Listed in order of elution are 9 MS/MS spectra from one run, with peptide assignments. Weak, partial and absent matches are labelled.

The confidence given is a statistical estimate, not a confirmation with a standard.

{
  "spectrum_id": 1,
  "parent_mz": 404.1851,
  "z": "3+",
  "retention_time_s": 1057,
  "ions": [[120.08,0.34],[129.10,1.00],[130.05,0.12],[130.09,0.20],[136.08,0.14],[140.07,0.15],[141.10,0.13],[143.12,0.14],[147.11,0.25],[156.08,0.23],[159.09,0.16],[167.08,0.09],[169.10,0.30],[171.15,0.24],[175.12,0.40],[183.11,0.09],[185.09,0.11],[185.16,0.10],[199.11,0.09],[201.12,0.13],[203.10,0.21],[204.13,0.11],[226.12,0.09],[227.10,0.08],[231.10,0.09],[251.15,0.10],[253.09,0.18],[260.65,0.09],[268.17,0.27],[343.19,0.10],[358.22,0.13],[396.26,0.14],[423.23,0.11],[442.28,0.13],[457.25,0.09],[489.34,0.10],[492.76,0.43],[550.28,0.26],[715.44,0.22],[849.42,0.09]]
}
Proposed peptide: TEMSWDKEGK, probability 70%; anything else, probability 30%
Measured neutral mass: 1209.533 Da
Peak identities:
147.11,y1
204.13,y2
849.42,y7
231.10,b2
129.10,y1-H2O
130.09,y1-NH3
203.10,a2
159.09,immonium W

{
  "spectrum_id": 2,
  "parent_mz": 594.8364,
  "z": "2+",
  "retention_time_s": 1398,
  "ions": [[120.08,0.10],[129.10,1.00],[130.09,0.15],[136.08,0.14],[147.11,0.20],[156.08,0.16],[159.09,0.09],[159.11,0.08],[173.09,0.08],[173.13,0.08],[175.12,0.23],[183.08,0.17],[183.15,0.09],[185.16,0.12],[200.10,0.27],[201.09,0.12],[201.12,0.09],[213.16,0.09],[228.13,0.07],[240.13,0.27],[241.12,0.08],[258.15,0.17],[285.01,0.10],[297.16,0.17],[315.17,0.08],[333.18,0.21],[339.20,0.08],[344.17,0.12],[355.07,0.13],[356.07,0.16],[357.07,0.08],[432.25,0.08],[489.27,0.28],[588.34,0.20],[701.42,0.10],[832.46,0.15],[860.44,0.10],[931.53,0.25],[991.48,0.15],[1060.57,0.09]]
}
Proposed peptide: KEVMIVGVGEK, probability 99%
Cleavages seen: 9 of 10
Measured neutral mass: 1187.658 Da
Specificity: one end was not made by the enzyme
Peak identities:
147.11,y1
333.18,y3
432.25,y4
489.27,y5
588.34,y6
701.42,y7
832.46,y8
931.53,y9
1060.57,y10
258.15,b2
129.10,y1-H2O
130.09,y1-NH3
315.17,y3-H2O
240.13,b2-H2O
241.12,b2-NH3
339.20,b3-H2O

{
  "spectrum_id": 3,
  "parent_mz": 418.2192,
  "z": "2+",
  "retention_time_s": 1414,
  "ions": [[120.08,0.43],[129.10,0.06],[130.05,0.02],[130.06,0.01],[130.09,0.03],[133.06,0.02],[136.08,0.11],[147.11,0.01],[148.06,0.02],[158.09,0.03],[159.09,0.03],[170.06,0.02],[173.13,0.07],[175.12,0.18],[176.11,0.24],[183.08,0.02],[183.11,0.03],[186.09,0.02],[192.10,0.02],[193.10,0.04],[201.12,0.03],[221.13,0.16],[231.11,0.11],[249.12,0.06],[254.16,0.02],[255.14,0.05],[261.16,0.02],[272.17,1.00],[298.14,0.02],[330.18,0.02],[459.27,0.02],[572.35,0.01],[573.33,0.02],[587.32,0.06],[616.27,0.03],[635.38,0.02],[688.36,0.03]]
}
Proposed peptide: FTVTDPR, probability 90%
Cleavages seen: 4 of 6
Measured neutral mass: 834.424 Da
Specificity: one end was not made by the enzyme
Peak identities:
175.12,y1
272.17,y2
587.32,y5
688.36,y6
249.12,b2
158.09,y1-NH3
254.16,y2-H2O
255.14,y2-NH3
231.11,b2-H2O
330.18,b3-H2O
221.13,a2
173.13,internal TV-CO
183.11,internal TV-H2O
201.12,internal TV
120.08,immonium F

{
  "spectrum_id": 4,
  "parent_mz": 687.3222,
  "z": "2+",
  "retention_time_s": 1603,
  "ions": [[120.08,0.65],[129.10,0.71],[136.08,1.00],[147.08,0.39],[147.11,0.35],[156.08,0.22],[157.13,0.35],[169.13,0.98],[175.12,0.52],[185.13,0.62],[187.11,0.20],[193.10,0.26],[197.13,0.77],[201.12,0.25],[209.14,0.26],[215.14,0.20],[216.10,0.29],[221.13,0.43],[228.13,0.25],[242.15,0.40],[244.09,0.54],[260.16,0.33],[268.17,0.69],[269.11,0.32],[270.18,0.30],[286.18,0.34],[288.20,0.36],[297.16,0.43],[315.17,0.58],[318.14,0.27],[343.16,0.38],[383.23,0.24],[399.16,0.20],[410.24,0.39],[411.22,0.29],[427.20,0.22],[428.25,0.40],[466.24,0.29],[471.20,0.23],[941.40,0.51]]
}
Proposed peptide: LATFPTTENHQD, probability 70%; anything else, probability 30%
Measured neutral mass: 1372.630 Da
Peak identities:
399.16,y3
941.40,y8
471.20,y8(2+)
185.13,b2
286.18,b3
244.09,y2-H2O
268.17,b3-H2O
157.13,a2
120.08,immonium F

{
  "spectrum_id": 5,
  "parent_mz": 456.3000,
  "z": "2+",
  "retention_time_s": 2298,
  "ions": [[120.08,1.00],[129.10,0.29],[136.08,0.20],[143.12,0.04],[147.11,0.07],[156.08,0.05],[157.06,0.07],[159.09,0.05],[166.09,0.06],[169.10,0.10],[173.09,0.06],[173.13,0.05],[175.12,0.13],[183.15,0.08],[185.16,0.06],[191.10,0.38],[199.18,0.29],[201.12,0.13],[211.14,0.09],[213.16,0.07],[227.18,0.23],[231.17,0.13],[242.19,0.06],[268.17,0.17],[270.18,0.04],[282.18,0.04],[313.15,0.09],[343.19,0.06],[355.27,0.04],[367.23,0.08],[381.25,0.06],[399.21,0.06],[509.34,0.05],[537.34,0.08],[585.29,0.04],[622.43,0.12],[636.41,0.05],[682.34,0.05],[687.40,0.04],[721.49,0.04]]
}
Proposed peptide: LKLPAVVTA, probability 55%; anything else, probability 45%
Measured neutral mass: 910.585 Da
Peak identities:
191.10,y2
242.19,b2
355.27,b3
622.43,b6
721.49,b7
173.09,y2-H2O

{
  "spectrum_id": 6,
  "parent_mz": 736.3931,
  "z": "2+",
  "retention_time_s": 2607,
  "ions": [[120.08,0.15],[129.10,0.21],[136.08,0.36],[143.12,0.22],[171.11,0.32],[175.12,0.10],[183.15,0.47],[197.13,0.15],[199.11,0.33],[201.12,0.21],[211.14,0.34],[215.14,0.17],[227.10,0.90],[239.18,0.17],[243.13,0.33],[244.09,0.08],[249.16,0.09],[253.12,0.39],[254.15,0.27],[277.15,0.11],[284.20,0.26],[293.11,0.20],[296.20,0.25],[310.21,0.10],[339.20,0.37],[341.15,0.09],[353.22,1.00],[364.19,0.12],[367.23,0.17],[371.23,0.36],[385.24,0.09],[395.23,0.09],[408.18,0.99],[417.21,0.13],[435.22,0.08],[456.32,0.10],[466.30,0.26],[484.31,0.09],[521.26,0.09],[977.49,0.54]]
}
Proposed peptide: GVPLQPQDLEFTK, probability 70%; anything else, probability 30%
Measured neutral mass: 1470.772 Da
Peak identities:
395.23,y3
977.49,y8
254.15,b3
367.23,b4
129.10,a2
120.08,immonium F

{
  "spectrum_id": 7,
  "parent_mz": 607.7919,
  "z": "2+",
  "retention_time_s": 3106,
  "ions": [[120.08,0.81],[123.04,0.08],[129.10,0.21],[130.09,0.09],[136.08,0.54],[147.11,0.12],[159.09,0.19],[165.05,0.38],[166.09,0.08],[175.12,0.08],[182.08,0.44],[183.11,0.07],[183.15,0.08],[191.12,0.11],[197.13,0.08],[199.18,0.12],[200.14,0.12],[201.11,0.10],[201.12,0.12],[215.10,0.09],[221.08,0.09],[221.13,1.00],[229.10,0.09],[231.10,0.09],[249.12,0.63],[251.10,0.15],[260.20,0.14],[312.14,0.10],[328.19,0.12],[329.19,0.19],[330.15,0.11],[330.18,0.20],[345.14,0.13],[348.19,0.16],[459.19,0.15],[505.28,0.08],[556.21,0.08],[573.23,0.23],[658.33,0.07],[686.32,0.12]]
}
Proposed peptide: TFVPMTENIY, probability 35%; anything else, probability 65%
Measured neutral mass: 1213.569 Da
Peak identities:
182.08,y1
249.12,b2
348.19,b3
330.18,b3-H2O
221.13,a2
197.13,internal VP
201.11,internal PM-CO
229.10,internal PM
231.10,internal TE
312.14,internal PMT-H2O
330.15,internal PMT
345.14,internal TEN
459.19,internal PMTE
573.23,internal PMTEN
686.32,internal PMTENI
120.08,immonium F
136.08,immonium Y

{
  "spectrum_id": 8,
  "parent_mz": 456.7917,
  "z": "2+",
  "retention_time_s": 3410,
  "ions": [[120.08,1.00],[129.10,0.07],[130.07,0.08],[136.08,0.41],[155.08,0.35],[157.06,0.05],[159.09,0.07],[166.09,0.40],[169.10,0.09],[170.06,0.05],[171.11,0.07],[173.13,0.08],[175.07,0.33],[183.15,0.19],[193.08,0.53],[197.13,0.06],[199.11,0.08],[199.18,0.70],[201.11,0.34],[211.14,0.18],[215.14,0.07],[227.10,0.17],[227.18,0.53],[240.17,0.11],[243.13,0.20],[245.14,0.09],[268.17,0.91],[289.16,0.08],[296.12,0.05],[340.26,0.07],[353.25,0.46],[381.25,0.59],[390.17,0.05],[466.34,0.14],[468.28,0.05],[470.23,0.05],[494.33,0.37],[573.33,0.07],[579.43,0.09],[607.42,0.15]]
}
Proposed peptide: LILPGLISS, probability 98%
Cleavages seen: 5 of 8
Measured neutral mass: 911.569 Da
Specificity: one end was not made by the enzyme
Peak identities:
193.08,y2
573.33,y6
227.18,b2
340.26,b3
494.33,b5
607.42,b6
175.07,y2-H2O
199.18,a2
466.34,a5
579.43,a6
268.17,internal LPG
381.25,internal ILPG
468.28,internal PGLIS

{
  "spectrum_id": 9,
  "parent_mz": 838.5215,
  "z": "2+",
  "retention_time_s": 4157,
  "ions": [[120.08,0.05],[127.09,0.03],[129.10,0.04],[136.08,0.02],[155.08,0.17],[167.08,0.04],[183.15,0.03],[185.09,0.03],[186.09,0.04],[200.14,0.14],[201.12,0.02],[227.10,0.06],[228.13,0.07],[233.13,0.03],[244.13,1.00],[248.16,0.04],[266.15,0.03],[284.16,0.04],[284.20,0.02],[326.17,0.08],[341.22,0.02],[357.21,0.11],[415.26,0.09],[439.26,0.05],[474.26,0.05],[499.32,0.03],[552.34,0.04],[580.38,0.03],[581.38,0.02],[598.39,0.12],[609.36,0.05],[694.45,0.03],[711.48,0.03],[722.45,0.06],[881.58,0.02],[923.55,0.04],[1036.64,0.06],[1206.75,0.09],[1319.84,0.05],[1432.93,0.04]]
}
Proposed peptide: KTVLGVPEVLLGILPGA, probability 90%
Cleavages seen: 7 of 16
Measured neutral mass: 1675.028 Da
Specificity: one end was not made by the enzyme
Peak identities:
244.13,y3
357.21,y4
499.32,b5
598.39,b6
923.55,b9
1036.64,b10
1206.75,b12
1319.84,b13
580.38,b6-H2O
127.09,internal PG-CO
155.08,internal PG
201.12,internal TV
227.10,internal PE
284.20,internal LLG
326.17,internal VPE
439.26,internal PEVL
552.34,internal PEVLL
609.36,internal PEVLLG

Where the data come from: The sample originates from Mus musculus. Sample conditions: material: kidney mitochondrial membranes; genotype: Ndufs4 knockout (-/-); health: Leigh syndrome model; time: age 4-5 weeks. Enzyme used for proteolysis: trypsin. Precursors were fragmented using HCD; instrument: Q Exactive HF.